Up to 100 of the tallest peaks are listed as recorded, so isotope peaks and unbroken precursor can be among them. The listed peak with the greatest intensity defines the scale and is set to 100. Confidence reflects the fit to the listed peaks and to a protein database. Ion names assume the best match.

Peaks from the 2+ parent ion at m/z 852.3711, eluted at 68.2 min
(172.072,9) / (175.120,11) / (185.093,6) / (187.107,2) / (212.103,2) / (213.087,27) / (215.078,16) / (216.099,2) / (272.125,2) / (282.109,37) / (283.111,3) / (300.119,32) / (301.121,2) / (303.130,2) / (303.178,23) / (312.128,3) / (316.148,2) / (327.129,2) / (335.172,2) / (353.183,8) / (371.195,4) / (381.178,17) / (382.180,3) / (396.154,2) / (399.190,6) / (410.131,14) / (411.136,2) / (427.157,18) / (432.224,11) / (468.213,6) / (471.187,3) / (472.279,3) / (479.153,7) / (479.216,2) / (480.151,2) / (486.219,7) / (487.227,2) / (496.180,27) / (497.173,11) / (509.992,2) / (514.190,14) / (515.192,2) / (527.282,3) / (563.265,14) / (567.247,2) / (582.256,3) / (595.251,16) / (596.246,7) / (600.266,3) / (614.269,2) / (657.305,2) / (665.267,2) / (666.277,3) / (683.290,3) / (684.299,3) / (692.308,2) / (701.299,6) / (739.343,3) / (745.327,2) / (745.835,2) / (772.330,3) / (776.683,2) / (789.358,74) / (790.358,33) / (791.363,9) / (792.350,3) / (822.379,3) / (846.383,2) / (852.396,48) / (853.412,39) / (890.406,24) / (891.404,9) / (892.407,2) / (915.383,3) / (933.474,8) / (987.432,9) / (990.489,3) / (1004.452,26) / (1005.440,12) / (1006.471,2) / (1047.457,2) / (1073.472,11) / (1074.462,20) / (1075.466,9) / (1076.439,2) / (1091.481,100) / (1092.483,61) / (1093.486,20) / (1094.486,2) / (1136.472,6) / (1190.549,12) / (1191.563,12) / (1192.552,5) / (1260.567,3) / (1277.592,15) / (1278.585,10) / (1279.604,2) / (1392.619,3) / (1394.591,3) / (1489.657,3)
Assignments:
mz,ion
1091.481,y(9)
789.358,y(6)
1092.483,y(9) M+1
282.109,internal-PDS-H2O
790.358,y(6) M+1
300.119,internal-PDS
496.180,b(5)-H2O
213.087,internal-PD
1004.452,y(8)
890.406,y(7)
303.178,y(2)
1074.462,y(9)-NH3
1093.486,y(9) M+2
427.157,b(4)
215.078,b(2)
595.251,b(6)-H2O
1277.592,y(11)
563.265,y(4)
410.131,b(4)-NH3
514.190,b(5)
1190.549,y(10)
432.224,y(3)
1073.472,y(9)-H2O
175.120,y(1)
1278.585,y(11) M+1
891.404,y(7) M+1
791.363,y(6) M+2
1075.466,y(9)-NH3 M+1
987.432,y(8)-NH3
486.219,internal-PDSVS
399.190,internal-PDSV
185.093,internal-PD-CO
915.383,b(9)
600.266,internal-PDSVSN
1260.567,y(11)-NH3
283.111,internal-PDS-H2O M+1
772.330,y(6)-NH3
1392.619,y(12)
1489.657,y(13)
312.128,b(3)
745.835,y(13)^2+ M+1
216.099,internal-NT
515.192,b(5) M+1
1094.486,y(9) M+3
745.327,y(13)^2+
487.227,internal-PDSVS M+1
892.407,y(7) M+2
303.130,internal-SNT
187.107,internal-SV
301.121,internal-PDS M+1
692.308,y(5)
212.103,internal-NP
411.136,b(4)-NH3 M+1
327.129,internal-NPD
Proposed peptide: (carb)-GNPDSVSNTPEMEQR
Confidence: 99%
Calculated mass: 1702.7217 Da
Mass error: +3.5 ppm
Intensity explained: 74%
Protein match: Nuclear valosin-containing protein-like (NVL, O15381)
Protein's organism: Homo sapiens
Measured neutral mass: 1702.728 Da

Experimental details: Sampled organism(s): Homo sapiens. Sample details: strain: HEK293T; material: cells; method: Q Exactive, data-dependent MS/MS. The enzyme used for digestion was trypsin. Fragmentation used: HCD.